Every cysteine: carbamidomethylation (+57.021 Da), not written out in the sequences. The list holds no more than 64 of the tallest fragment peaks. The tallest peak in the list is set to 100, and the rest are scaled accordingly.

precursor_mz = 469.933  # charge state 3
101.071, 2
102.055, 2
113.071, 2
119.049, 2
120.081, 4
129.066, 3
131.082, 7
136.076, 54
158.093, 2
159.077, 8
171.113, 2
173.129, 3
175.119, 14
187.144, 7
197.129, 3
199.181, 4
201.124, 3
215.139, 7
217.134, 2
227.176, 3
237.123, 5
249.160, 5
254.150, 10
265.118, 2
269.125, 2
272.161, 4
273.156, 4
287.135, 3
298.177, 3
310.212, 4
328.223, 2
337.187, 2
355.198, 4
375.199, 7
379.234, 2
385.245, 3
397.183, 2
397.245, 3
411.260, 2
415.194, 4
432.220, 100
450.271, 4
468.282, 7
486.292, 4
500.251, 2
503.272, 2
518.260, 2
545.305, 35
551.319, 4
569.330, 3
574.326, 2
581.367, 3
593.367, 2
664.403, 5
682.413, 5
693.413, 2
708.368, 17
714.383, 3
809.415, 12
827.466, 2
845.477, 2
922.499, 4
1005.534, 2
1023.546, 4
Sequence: ASLLTLTYLGAER - 0.99
Modified residues: none
Molecular formula: C63H106N16O20
Theoretical neutral mass: 1406.7769 Da
Protein match: Enoyl-[acyl-carrier-protein] reductase [NADH] (fabI1, Q0K919)
Location: 139-151
Stretches of unproven order: A1-S2, A11-E12
Assigned peaks: {"101.07": "int. GA-CO", "102.06": "E immonium", "129.07": "int. GA", "131.08": "a2", "136.08": "Y immonium", "158.09": "y1-NH3", "159.08": "b2", "171.11": "int. LG", "173.13": "int. SL-CO", "175.12": "y1", "187.14": "int. LT-CO", "197.13": "int. LT-H2O", "199.18": "int. LL-CO", "201.12": "int. SL", "215.14": "int. LT", "227.18": "int. LL", "237.12": "int. TY-CO", "254.15": "b3-H2O", "265.12": "int. TY", "272.16": "b3", "273.16": "y5++", "287.14": "y2-NH3", "310.21": "int. LLT-H2O", "328.22": "int. LLT", "375.20": "y3", "385.25": "b4", "415.19": "y4-NH3", "432.22": "y4", "468.28": "b5-H2O", "486.29": "b5", "503.27": "y9-H2O++", "545.31": "y5", "581.37": "b6-H2O", "682.41": "b7-H2O", "708.37": "y6", "809.42": "y7", "845.48": "b8-H2O", "922.50": "y8", "1005.53": "y9-H2O", "1023.55": "y9"}

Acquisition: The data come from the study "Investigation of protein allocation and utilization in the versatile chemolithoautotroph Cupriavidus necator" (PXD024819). The sample was taken from Cupriavidus necator H16. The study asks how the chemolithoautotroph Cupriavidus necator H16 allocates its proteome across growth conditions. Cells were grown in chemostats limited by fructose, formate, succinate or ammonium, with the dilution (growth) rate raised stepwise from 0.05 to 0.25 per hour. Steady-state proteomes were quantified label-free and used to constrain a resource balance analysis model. Proteolytic enzyme: trypsin. Instrument: Q Exactive HF, HCD.